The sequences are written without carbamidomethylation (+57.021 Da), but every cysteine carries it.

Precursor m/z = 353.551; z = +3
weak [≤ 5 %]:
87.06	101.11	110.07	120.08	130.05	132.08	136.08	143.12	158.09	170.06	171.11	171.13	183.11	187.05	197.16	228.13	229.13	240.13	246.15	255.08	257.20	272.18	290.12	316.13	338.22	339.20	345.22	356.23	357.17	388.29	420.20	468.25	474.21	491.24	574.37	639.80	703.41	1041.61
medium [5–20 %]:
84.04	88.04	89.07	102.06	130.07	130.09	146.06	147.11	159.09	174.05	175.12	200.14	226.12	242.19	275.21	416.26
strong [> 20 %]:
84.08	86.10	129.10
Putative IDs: unidentified
Measured neutral mass: 1057.631 Da

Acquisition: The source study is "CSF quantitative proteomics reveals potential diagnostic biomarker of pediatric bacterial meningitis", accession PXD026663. The material is from Homo sapiens. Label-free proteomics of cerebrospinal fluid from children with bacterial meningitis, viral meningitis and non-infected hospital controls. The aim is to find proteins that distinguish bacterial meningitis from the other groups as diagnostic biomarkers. Recorded for this sample: material: cerebrospinal fluid. Enzymatic digestion was performed using trypsin. The instrument was Q Exactive. Where isotope peaks gave a fragment's charge, it was converted to its singly charged m/z.